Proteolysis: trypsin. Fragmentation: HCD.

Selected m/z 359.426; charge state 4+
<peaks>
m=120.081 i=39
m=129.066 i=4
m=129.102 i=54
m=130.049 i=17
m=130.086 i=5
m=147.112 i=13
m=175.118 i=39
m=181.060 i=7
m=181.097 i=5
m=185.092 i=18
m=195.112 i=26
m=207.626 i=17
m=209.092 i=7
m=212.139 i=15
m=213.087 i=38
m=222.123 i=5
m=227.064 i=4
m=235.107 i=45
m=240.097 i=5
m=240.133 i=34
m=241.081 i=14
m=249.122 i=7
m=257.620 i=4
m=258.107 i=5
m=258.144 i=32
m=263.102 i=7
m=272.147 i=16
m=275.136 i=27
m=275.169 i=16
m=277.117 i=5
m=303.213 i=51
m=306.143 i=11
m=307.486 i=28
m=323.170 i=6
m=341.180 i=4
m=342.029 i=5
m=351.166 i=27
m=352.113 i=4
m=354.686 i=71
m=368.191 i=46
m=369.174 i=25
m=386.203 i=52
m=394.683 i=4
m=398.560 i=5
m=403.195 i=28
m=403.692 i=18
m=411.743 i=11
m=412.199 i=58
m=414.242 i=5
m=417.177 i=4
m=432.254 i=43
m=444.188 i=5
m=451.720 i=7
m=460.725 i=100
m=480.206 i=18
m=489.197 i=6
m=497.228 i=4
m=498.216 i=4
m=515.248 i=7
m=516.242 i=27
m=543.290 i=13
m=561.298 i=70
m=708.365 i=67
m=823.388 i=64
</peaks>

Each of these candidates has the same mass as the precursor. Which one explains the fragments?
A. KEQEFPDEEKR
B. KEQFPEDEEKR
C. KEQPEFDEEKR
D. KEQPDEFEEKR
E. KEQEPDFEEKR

Choice E, KEQEPDFEEKR.

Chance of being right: 99%
Fragment annotation: 120.081 = immonium F | 175.118 = y1 | 185.092 = b3-NH3^2+ | 207.626 = y3-H2O^2+ | 213.087 = PD internal | 235.107 = DF-CO internal | 240.097 = EQ-H2O internal | 240.133 = b2-H2O | 249.122 = b4-H2O^2+ | 258.107 = EQ internal | 258.144 = b2 | 263.102 = DF internal | 272.147 = y4-H2O^2+ | 275.136 = y6^3+ | 277.117 = FE internal | 303.213 = y2 | 307.486 = y7^3+ | 354.686 = y5^2+ | 368.191 = b3-H2O | 369.174 = b3-NH3 | 386.203 = b3 | 403.195 = y6-H2O^2+ | 412.199 = y6^2+ | 414.242 = y3-H2O | 432.254 = y3 | 451.720 = y7-H2O^2+ | 460.725 = y7^2+ | 489.197 = EPDF internal | 497.228 = b4-H2O | 498.216 = b4-NH3 | 515.248 = b4 | 516.242 = y8-H2O^2+ | 543.290 = y4-H2O | 561.298 = y4 | 708.365 = y5 | 823.388 = y6